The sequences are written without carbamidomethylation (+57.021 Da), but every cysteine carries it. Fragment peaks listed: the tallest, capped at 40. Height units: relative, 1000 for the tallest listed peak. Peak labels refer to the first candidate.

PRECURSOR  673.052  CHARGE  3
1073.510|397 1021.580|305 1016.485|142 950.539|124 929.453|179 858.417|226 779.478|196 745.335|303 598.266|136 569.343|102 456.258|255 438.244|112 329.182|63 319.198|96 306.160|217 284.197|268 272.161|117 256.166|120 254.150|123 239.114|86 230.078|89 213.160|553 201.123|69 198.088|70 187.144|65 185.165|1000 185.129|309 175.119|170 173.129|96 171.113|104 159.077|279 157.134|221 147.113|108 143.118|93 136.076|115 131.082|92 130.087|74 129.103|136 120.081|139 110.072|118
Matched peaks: y1 +K = 147.11; y3 +TA = 319.20; y4 +H = 456.26; y5 +L = 569.34; y7 +PL = 779.48; y9 +GN = 950.54; y10 +A = 1021.58; b2 +VI = 213.16; b3 +A = 284.20; y1-H2O = 129.10; y1-NH3 = 130.09; y2-NH3 = 201.12; y4-H2O = 438.24; a2 = 185.17; internal-AS-CO = 131.08; internal-VA-CO = 143.12; internal-IA-CO = 157.13; internal-AS = 159.08; internal-VA = 171.11; internal-IA = 185.13; internal-DN = 230.08; internal-HT = 239.11; internal-LAS-H2O = 254.15; internal-ALA = 256.17; internal-LAS = 272.16; imm. H = 110.07
Sequence: VIALASLDNVAGNPLLHTAK
ID confidence: fairly confident
PTMs: none; Explained intensity: 69%; Protein: Calcium-transporting ATPase (nca-1, Q1K909); Position in protein: 549-568; Species: Neurospora crassa; Observed mass: 2016.134 Da

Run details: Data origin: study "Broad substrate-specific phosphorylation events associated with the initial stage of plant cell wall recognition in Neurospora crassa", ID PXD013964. The material is from Neurospora crassa. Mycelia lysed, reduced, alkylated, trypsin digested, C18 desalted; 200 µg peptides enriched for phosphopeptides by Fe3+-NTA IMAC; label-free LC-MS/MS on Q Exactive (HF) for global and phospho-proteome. Sample conditions: strain: FGSC 2489; genotype: wild type; medium: Vogel's salts, pre-grown on 2% sucrose; treatment: D-galacturonic acid + L-rhamnose; dose: 1 mM each; time: 2 minute. The proteins underwent trypsin digestion.